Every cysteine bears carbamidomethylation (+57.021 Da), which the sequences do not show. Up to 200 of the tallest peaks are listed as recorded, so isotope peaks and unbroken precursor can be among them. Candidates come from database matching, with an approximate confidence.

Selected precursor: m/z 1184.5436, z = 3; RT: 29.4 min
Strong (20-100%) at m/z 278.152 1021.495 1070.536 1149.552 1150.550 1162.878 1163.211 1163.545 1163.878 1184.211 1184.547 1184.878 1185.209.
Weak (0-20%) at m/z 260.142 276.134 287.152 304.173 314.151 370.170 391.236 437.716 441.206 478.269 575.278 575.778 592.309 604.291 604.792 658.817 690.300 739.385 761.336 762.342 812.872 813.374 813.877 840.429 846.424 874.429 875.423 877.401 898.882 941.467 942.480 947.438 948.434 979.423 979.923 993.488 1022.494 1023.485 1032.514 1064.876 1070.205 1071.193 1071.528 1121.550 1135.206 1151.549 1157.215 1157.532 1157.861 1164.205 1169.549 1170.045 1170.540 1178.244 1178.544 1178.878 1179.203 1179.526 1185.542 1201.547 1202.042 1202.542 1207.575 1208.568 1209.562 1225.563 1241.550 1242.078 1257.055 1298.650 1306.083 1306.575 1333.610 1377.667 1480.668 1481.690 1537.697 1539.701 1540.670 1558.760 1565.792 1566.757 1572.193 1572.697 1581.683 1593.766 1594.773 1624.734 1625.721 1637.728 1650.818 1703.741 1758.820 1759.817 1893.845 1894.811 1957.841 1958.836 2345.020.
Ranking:
1. FRCPEALFQPSFLGM[Oxidation]ESCGIHETTFNSIMK at M+1, probability 85%
2. other, probability 15%
Elemental formula: C156H236N40O47S4; Monoisotopic mass: 3549.6189 Da; Residues the ladder does not order: F1-R2, C3-E5, P10-S11, F12-L13, G19-I20, M29-K30
What each peak is: precursor^3 iso1 (1184.547), precursor^3 iso2 (1184.878), b9 (1149.552), precursor-CH4SO^3 iso2 (1163.545), precursor^3 iso3 (1185.209), precursor-CH4SO^3 iso1 (1163.211), y9 (1070.536), precursor-CH4SO^3 iso3 (1163.878), precursor^3 (1184.211), b9 iso1 (1150.550), precursor-CH4SO^3 (1162.878), b8 (1021.495), y2 (278.152), y10 (1207.575), b7 (874.429), y21^2 iso1 (1202.042), y8 (941.467), precursor-NH3^3 iso1 (1178.878), y10^2 (604.291), y21^2 (1201.547), precursor-NH3^3 iso2 (1179.203), b9 iso2 (1151.549), b27-NH3^2 (1572.193), y14 (1624.734), b8 iso1 (1022.494), y10 iso1 (1208.568), y21-CH4SO^2 iso1 (1170.045), y21^2 iso2 (1202.542), a9 (1121.550), precursor-NH3^3 (1178.544), b13 iso1 (1594.773), b13 (1593.766), y13 (1537.697), b27-NH3^2 iso1 (1572.697), b9^2 (575.278), y17 iso1 (1958.836), b6 (761.336), y14^2 (812.872), y21-CH4SO^2 iso2 (1170.540), y21-CH4SO^2 (1169.549), y12 (1377.667), y7 (840.429), y6 (739.385), y17-CH4SO (1893.845), b5 (690.300), b14 (1650.818), y10 iso2 (1209.562), b11 (1333.610), y17 (1957.841), y4 (478.269), y14^2 iso1 (813.374), y17^2 iso1 (979.923), y22-NH3^2 (1257.055), a13 (1565.792), y10^2 iso1 (604.792), y5 (592.309), int(FQ) (276.134), a8 (993.488), b7^2 (437.716), b6 iso1 (762.342), b2 (304.173), b9^2 iso1 (575.778), y3 (391.236), b2-NH3 (287.152), y15^2 (877.401), y17^2 (979.423), y2-H2O (260.142), y14^2 iso2 (813.877), a7 (846.424), b11-NH3^2 (658.817)

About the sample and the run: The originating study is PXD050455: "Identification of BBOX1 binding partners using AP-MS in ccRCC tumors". The sample was obtained from Homo sapiens. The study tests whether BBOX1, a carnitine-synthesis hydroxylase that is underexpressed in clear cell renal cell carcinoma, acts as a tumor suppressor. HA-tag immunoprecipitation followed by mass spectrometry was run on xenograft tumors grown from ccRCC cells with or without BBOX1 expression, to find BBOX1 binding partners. Conditions of this sample: material: cell-derived xenograft tumor; extract: HA-agarose immunoprecipitate, tryptic digest. Enzyme: trypsin. The measurements used Q Exactive HF as the mass spectrometer and HCD for fragmentation.